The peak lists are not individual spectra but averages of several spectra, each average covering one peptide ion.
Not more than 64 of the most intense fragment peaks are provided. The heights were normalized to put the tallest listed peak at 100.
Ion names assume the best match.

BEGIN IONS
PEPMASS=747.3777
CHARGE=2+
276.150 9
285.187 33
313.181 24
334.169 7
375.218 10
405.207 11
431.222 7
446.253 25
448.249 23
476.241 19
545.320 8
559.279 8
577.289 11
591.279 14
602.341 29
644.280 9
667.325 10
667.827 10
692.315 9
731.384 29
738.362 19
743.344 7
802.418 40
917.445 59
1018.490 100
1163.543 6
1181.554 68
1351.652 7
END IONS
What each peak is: y2 at 276.15, y3 at 375.22, y4 at 446.25, y5 at 545.32, y6 at 602.34, y7 at 731.38, y8 at 802.42, y9 at 917.45, y10 at 1018.49, y11 at 1181.55, y11²⁺ at 591.28, y13 at 1351.65, b4 at 313.18, b5 at 476.24, b6 at 577.29, b7 at 692.32, y11-H2O at 1163.54, y13-H2O²⁺ at 667.33, b6-H2O at 559.28, a4 at 285.19, a5 at 448.25, precursor-H2O²⁺ at 738.36, internal GLY at 334.17, internal AGLY at 405.21, y13-H2O²⁺+i at 667.83
Candidates, best first:
1) AAGLYTDAEGVAVEK [99%]
Formula: C65H104N16O24; Theoretical neutral mass: 1492.7409 Da; Explained intensity: 96%; Backbone bonds with an ion: 11 of 14; Source protein: Chalcone--flavanone isomerase (CHI, Q08704); Residues the ladder does not order: G3-L4, E14-K15

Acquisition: Source species: Zea mays. Fragmented by CID.